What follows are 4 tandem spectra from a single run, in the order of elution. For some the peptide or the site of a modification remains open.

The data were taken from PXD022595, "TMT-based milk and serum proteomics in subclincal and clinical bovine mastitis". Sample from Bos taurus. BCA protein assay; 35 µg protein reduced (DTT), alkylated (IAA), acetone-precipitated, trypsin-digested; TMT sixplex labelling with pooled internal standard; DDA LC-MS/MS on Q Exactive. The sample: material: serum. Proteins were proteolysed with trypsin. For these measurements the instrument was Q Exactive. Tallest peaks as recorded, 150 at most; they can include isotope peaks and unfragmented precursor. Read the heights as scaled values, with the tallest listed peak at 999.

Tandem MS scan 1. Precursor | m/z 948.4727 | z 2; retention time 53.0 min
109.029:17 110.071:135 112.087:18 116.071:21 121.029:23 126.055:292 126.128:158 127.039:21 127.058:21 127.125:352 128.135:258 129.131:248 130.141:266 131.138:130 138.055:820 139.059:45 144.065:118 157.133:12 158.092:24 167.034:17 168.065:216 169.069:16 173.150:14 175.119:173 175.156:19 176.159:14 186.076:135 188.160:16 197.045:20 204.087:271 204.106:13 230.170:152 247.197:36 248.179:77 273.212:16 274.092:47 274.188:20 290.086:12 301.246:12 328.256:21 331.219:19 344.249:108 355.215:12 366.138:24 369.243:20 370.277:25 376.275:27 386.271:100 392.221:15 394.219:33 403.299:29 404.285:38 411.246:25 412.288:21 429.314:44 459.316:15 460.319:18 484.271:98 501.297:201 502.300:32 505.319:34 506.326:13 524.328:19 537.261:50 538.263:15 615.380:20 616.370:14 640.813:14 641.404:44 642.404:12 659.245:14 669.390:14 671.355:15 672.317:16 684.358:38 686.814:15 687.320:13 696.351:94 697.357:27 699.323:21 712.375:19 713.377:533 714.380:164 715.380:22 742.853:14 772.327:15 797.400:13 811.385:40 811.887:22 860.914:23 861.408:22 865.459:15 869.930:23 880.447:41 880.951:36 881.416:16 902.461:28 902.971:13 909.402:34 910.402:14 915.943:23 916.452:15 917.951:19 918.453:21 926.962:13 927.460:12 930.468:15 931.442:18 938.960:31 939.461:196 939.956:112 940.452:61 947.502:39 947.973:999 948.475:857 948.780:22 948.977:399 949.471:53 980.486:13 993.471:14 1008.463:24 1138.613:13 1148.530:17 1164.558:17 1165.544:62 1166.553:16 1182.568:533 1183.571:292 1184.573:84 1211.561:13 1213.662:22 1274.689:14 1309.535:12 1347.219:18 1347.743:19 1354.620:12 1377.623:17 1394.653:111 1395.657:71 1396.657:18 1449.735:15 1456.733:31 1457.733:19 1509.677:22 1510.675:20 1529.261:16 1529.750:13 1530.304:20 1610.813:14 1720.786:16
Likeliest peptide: [TMT6plex]-RDPDPNSAEC[Carbamidomethyl]LHVR via the M+1 peak - 99%
Bond coverage: 8 of 13
Protein match: Complement factor I (CFI, A0A3Q1MIF4)
Neutral mass: 1894.931 Da (M+1 peak)
Order not shown by the fragments: P3-D4, P5-E9
Interpreted peaks: 110.071 (H immonium), 112.087 (R-NH3 immonium), 126.128 (tag reporter), 127.125 (tag reporter), 128.135 (tag reporter), 129.131 (tag reporter), 130.141 (tag reporter), 131.138 (tag reporter), 158.092 (y1-NH3+), 175.119 (y1+), 230.170 (whole tag), 274.188 (y2+), 386.271 (b1+), 394.219 (y3-NH3+), 411.246 (y3+), 484.271 (b2-NH3+), 501.297 (b2+), 502.300 (b2+ iso1), 524.328 (y4+), 659.245 (PNSAEC[Carbamidomethyl] internal), 684.358 (y5+), 696.351 (b4-NH3+), 697.357 (b4-NH3+ iso1), 713.377 (b4+), 714.380 (b4+ iso1), 715.380 (b4+ iso2), 742.853 (b11++), 811.385 (b12++), 811.887 (b12++ iso1), 860.914 (b13++), 861.408 (b13++ iso1), 938.960 (parent-H2O++), 939.461 (parent-NH3++), 939.956 (parent-NH3++ iso1), 940.452 (parent-NH3++ iso2), 947.973 (parent++), 948.475 (parent++ iso1), 948.977 (parent++ iso2), 949.471 (parent++ iso3), 1164.558 (y10-H2O+), 1165.544 (y10-NH3+), 1166.553 (y10-NH3+ iso1), 1182.568 (y10+), 1183.571 (y10+ iso1), 1184.573 (y10+ iso2), 1377.623 (y12-NH3+), 1394.653 (y12+), 1395.657 (y12+ iso1), 1396.657 (y12+ iso2), 1509.677 (y13+), 1510.675 (y13+ iso1)

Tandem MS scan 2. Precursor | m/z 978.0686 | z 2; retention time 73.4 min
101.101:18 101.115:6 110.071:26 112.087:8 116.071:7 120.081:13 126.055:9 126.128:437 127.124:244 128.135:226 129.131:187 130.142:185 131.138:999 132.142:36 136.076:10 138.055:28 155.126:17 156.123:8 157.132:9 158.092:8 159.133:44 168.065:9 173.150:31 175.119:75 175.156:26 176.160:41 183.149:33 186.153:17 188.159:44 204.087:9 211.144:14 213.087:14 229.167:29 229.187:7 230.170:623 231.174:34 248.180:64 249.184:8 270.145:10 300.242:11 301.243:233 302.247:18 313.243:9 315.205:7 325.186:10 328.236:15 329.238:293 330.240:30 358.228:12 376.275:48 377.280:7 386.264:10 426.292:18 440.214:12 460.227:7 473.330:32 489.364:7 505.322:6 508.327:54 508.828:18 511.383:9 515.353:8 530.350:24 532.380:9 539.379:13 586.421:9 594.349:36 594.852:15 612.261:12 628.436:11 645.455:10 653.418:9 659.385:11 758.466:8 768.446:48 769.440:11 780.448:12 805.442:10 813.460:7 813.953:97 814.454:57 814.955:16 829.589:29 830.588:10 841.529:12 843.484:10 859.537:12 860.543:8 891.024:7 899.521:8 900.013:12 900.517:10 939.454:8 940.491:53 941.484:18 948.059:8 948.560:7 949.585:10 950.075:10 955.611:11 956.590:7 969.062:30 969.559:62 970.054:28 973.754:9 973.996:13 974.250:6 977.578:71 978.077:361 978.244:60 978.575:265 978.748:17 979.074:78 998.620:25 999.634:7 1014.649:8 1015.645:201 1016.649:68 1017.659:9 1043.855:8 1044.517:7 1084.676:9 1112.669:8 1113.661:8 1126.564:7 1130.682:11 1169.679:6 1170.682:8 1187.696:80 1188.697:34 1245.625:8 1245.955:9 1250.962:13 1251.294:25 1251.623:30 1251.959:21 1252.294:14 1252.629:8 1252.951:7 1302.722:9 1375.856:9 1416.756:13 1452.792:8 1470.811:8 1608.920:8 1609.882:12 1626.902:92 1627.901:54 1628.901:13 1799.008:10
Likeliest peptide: [TMT6plex]-VPINDGN[Deamidated]GEAILK[TMT6plex]R - 99%
Bond coverage: 11 of 13
Protein match: Complement C3 (C3, Q2UVX4)
Neutral mass: 1954.123 Da
Order not shown by the fragments: G8-E9, A10-I11
Interpreted peaks: 112.087 (R-NH3 immonium), 126.128 (tag reporter), 127.124 (tag reporter), 128.135 (tag reporter), 129.131 (tag reporter), 130.142 (tag reporter), 131.138 (tag reporter), 132.142 (tag reporter iso1), 158.092 (y1-NH3+), 175.119 (y1+), 183.149 (PI-CO internal), 211.144 (PI internal), 230.170 (whole tag), 231.174 (whole tag iso1), 301.243 (a1+), 302.247 (a1+ iso1), 325.186 (PIN internal), 329.238 (b1+), 330.240 (b1+ iso1), 426.292 (b2+), 440.214 (PIND internal), 508.327 (y7++), 508.828 (y7++ iso1), 511.383 (a3+), 515.353 (y2-NH3+), 532.380 (y2+), 539.379 (b3+), 594.349 (y9++), 594.852 (y9++ iso1), 612.261 (PINDGN[Deamidated] internal), 628.436 (y3-NH3+), 645.455 (y3+), 653.418 (b4+), 768.446 (b5+), 805.442 (y13-NH3++), 813.953 (y13++), 814.454 (y13++ iso1), 814.955 (y13++ iso2), 829.589 (y5+), 830.588 (y5+ iso1), 940.491 (b7+), 969.062 (parent-H2O++), 969.559 (parent-NH3++), 970.054 (parent-NH3++ iso1), 998.620 (y7-NH3+), 1015.645 (y7+), 1016.649 (y7+ iso1), 1017.659 (y7+ iso2), 1112.669 (y8-H2O+), 1126.564 (b9+), 1130.682 (y8+), 1169.679 (y9-H2O+), 1170.682 (y9-H2O+ iso1), 1187.696 (y9+), 1188.697 (y9+ iso1), 1302.722 (y10+), 1416.756 (y11+), 1609.882 (y13-NH3+), 1626.902 (y13+), 1627.901 (y13+ iso1), 1628.901 (y13+ iso2)

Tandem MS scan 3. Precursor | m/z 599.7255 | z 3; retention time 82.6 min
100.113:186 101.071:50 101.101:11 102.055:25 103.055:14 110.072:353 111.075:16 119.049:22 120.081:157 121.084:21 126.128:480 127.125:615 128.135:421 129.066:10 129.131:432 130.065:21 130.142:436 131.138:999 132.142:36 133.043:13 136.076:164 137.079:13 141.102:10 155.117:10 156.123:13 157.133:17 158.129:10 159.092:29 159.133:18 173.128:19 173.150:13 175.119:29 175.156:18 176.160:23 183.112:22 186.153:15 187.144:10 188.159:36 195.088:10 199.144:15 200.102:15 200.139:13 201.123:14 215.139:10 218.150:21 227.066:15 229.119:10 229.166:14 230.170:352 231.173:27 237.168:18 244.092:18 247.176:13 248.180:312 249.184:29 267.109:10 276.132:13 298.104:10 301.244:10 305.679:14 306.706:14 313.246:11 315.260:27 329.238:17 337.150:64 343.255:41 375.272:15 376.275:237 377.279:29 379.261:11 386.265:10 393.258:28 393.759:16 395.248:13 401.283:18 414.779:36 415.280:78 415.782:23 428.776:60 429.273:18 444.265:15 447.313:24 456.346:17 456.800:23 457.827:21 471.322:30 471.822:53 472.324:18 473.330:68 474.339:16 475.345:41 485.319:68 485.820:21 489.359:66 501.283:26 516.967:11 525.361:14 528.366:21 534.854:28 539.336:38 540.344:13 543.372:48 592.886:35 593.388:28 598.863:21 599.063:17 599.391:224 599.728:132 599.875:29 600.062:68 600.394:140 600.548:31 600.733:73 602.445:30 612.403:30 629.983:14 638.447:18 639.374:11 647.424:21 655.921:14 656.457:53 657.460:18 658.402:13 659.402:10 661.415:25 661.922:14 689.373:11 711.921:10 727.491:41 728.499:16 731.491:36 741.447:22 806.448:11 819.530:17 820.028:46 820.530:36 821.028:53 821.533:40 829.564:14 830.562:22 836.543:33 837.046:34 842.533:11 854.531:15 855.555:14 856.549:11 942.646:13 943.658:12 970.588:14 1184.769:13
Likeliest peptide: [TMT6plex]-IK[TMT6plex]EIIEHVK[TMT6plex] via the M+1 peak - 99%
Bond coverage: 7 of 8
Protein match: Apolipoprotein B (APOB, E1BNR0)
Neutral mass: 1796.155 Da (M+1 peak)
Order not shown by the fragments: K2-E3
Interpreted peaks: 102.055 (E immonium), 110.072 (H immonium), 111.075 (H immonium iso1), 126.128 (tag reporter), 127.125 (tag reporter), 128.135 (tag reporter), 129.131 (tag reporter), 130.142 (tag reporter), 131.138 (tag reporter), 132.142 (tag reporter iso1), 230.170 (whole tag), 231.173 (whole tag iso1), 306.706 (y3++), 315.260 (a1+), 343.255 (b1+), 376.275 (y1+), 377.279 (y1+ iso1), 415.280 (b3++), 415.782 (b3++ iso1), 471.822 (b4++), 472.324 (b4++ iso1), 475.345 (y2+), 528.366 (b5++), 592.886 (b6++), 593.388 (b6++ iso1), 599.391 (parent+++), 599.728 (parent+++ iso1), 600.062 (parent+++ iso2), 600.394 (K[TMT6plex]EI internal), 612.403 (y3+), 661.415 (b7++), 661.922 (b7++ iso1), 741.447 (y4+), 829.564 (b3+), 830.562 (b3+ iso1), 854.531 (y5+), 942.646 (b4+), 943.658 (b4+ iso1), 1184.769 (b6+)

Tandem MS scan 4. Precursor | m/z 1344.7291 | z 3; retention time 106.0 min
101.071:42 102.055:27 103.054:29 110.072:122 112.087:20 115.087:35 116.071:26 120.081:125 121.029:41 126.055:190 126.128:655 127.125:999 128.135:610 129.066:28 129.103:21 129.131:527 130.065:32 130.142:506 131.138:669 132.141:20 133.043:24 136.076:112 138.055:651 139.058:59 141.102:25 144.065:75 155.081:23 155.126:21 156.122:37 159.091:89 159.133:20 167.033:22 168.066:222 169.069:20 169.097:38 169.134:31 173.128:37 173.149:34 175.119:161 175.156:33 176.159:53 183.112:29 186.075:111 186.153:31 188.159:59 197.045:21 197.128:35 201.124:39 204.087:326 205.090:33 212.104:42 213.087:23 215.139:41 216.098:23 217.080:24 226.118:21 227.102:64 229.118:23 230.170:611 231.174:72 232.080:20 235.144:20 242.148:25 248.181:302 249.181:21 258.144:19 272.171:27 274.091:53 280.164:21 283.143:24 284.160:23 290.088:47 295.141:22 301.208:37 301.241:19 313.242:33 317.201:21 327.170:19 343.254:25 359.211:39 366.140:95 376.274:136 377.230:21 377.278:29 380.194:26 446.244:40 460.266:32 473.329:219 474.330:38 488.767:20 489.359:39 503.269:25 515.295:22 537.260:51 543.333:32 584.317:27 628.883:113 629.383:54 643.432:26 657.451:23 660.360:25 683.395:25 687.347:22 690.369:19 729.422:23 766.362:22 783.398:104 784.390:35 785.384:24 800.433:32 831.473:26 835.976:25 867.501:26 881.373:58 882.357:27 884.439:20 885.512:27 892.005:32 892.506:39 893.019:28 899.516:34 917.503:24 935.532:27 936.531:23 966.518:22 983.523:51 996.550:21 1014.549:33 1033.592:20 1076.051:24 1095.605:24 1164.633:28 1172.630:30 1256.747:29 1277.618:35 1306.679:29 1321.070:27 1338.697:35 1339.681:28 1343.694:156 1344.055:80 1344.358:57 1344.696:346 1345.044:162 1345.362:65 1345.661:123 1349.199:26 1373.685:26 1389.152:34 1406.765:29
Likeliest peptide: [TMT6plex]-ESGPSLVK[TMT6plex]PSQTLSLTC[Carbamidomethyl]TVSGFSLNSYAVTWVR via the M+2 peak - 60%
Neutral mass: 4031.165 Da (M+2 peak)
Interpreted peaks: 101.071 (Q immonium), 102.055 (E immonium), 112.087 (R-NH3 immonium), 120.081 (F immonium), 126.128 (tag reporter), 127.125 (tag reporter), 128.135 (tag reporter), 129.131 (tag reporter), 130.142 (tag reporter), 131.138 (tag reporter), 132.141 (tag reporter iso1), 133.043 (C(cam) immonium), 136.076 (Y immonium), 159.091 (W immonium), 175.119 (y1+), 230.170 (whole tag), 231.174 (whole tag iso1), 359.211 (b1+), 446.244 (b2+), 460.266 (y3+), 503.269 (b3+), 628.883 (b8++), 629.383 (b8++ iso1), 687.347 (b5+), 800.433 (b6+), 892.005 (b13++), 892.506 (b13++ iso1), 899.516 (b7+), 935.532 (b14++), 1033.592 (b16-H2O++), 1164.633 (b18-NH3++), 1256.747 (b8+), 1344.055 (parent+++)